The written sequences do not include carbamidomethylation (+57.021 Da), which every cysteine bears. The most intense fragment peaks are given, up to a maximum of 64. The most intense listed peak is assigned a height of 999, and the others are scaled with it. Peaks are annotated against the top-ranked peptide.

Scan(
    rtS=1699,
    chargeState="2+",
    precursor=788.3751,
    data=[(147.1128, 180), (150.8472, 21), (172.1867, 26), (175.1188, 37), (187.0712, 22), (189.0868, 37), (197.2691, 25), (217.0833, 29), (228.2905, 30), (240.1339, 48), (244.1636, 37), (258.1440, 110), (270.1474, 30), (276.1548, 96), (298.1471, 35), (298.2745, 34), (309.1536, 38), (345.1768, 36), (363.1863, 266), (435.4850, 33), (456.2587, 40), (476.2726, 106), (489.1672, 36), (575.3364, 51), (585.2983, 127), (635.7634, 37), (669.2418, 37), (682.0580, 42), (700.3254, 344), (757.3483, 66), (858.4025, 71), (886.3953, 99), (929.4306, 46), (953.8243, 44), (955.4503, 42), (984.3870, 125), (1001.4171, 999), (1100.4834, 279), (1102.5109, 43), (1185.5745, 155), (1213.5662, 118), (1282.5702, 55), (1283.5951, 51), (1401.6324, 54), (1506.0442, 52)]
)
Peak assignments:
| m/z | ion |
|---|---|
| 147.1128 | y1+ +K |
| 276.1548 | y2+ +E |
| 363.1863 | y3+ +S |
| 476.2726 | y4+ +L |
| 575.3364 | y5+ +V |
| 456.2587 | b4+ |
| 585.2983 | b5+ +E |
| 700.3254 | b6+ +D |
| 757.3483 | b7+ +G |
| 886.3953 | b8+ +E |
| 1001.4171 | b9+ +D |
| 1100.4834 | b10+ +V |
| 1213.5662 | b11+ +L |
| 258.1440 | y2-H2O+ |
| 345.1768 | y3-H2O+ |
| 1401.6324 | y13-H2O+ |
| 984.3870 | b9-NH3+ |
| 1185.5745 | a11+ |
| 187.0712 | int. GE |
| 189.0868 | int. SE-CO |
| 217.0833 | int. SE |
Best candidate: RGELEDGEDVLSEK
ID confidence: firm
Calculated mass: 1574.7424 Da
Error: -4.3 ppm
Intensity explained: 78%
Cleavages seen: 10 of 13
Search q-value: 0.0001
Precursor neutral mass: 1574.736 Da
Stretches of unproven order: R1-L4

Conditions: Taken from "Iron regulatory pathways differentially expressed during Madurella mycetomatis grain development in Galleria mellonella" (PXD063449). The specimen is from Madurella mycetomatis. The sample: strain: MM55; material: mycelia; treatment: iron limitation; time: 7 days; medium: iron-deplete yeast nitrogen base with glucose and glutamine, pH 6.5; extract: SDS lysate, FASP tryptic digest. Proteins were cut into peptides with trypsin. Precursors were fragmented using HCD; instrument: Q Exactive.